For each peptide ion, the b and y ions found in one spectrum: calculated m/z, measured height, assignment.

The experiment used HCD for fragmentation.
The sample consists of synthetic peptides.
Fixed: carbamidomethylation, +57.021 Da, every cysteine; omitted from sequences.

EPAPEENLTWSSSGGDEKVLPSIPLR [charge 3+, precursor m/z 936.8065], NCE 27
175.119 7 y1
227.103 28 b2
298.140 20 b3
341.716 5 y6 2+
385.256 22 y3
398.258 1 y7 2+
498.340 4 y4
511.840 4 y9 2+
576.361 7 y10 2+
585.372 4 y5
633.874 1 y11 2+
653.278 1 b6
662.385 2 y12 2+
682.425 100 y6
690.896 7 y13 2+
734.412 14 y14 2+
777.928 21 y15 2+
795.509 42 y7
821.444 54 y16 2+
880.405 2 b8
894.577 25 y8
914.484 54 y17 2+
965.007 75 y18 2+
981.452 2 b9
1021.549 30 y19 2+
1022.672 6 y9
1063.997 1 b20 2+
1078.571 38 y20 2+
1143.092 33 y21 2+
1151.715 10 y10
1207.614 11 y22 2+
1256.140 46 y23 2+
1291.658 11 y24 2+
1323.763 2 y12
1380.785 5 y13
1467.817 4 y14
1554.849 4 y15
1641.881 4 y16
1827.960 1 y17

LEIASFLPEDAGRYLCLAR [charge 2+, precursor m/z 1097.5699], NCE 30
175.119 33 y1
540.293 100 y9 2+
661.356 33 b6
976.507 67 y17 2+
1079.578 100 y9

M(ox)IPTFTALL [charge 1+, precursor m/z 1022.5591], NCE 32
245.186 18 y2
261.127 100 b2
358.180 25 b3
459.227 12 b4
606.296 24 b5
707.343 13 b6
762.440 51 y7
778.380 40 b7

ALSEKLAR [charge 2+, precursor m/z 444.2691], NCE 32
175.119 8 y1
185.128 18 b2
244.171 3 y4 2+
246.156 6 y2
272.160 4 b3
308.692 2 y5 2+
352.208 33 y6 2+
359.240 16 y3
408.751 17 y7 2+
487.335 28 y4
529.298 2 b5
616.378 20 y5
642.382 1 b6
703.410 100 y6
816.494 4 y7